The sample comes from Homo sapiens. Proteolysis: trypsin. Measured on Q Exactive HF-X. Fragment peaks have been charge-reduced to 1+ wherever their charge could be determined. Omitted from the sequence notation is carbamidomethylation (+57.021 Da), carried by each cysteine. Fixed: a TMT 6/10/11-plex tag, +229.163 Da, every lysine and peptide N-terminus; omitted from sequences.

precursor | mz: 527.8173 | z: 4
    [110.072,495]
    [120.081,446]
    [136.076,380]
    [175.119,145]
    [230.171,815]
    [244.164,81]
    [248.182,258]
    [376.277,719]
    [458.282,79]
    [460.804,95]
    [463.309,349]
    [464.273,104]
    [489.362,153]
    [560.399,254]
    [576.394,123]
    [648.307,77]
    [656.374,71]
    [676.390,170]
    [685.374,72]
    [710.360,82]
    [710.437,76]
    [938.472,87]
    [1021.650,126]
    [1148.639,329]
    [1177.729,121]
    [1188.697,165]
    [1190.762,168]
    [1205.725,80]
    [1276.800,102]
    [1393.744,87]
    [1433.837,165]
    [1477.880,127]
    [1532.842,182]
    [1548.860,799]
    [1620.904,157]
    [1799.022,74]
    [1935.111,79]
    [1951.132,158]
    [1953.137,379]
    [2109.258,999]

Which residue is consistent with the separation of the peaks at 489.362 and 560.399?
A difference of 71.037 is observed; it matches alanine (A), residue mass 71.037.

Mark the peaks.
376.28 y1
489.36 y2
560.40 y3
1205.73 b5
1433.84 b7
1548.86 b8
1188.70 b5-NH3
1177.73 a5
120.08 Imm-F
230.17 whole tag

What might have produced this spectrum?
REWFKVEDAIK
Estimated confidence: almost certain, 99%

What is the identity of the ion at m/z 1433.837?
Identity of m/z 1433.837: b7 - the first 7 residues (REWFKVE), charge 1+.

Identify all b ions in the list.
b5, b7 and b8.

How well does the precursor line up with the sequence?
Since the calculated m/z is 527.8172, the error works out to +0.1 ppm.

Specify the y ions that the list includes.
y1, y2 and y3.